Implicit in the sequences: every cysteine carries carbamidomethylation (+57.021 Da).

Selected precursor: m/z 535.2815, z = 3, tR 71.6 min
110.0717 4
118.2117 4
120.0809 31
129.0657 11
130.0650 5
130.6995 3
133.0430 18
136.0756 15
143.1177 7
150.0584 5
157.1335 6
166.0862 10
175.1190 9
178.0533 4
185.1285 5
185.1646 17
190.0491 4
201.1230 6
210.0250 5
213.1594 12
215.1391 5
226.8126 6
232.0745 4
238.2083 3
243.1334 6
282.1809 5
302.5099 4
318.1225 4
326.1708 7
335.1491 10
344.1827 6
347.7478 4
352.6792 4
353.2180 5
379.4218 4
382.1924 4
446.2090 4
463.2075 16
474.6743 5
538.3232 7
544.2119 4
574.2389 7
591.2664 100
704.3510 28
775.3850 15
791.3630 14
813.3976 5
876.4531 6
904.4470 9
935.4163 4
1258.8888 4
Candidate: VLIETLCALGAQCR
Chance of being right: 0.99
Modifications: only the fixed ones | Molecular formula: C67H118N20O21S2 | Explained intensity: 62% | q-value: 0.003 | Neutral mass: 1602.823 Da | Termini: one end was not made by the enzyme | Residues whose order the peaks leave open: V1-L2, I3-L6, G10-A11
Marked peaks:
129.0657: int GA
133.0430: immonium C(cam)
157.1335: int AL-CO
175.1190: y1
185.1285: int AL
185.1646: a2
213.1594: b2
215.1391: int TL
232.0745: int CA
243.1334: int IE
318.1225: y2-NH3
326.1708: int IET-H2O
335.1491: y2
344.1827: int IET
352.6792: y6 2+
446.2090: int TLCA
463.2075: y3
538.3232: b5-H2O
574.2389: y5-NH3
591.2664: y5
704.3510: y6
775.3850: y7
935.4163: y8

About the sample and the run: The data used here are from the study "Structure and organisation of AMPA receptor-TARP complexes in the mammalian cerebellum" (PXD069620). Sampled organism(s): Sus scrofa domesticus. Sample details: material: cerebellar synaptosome AMPA receptor complexes; treatment: GluA4 nanobody (Nb74) pull-down. The proteins underwent trypsin digestion. The instrument in this experiment was Q Exactive Plus; ions were fragmented by HCD.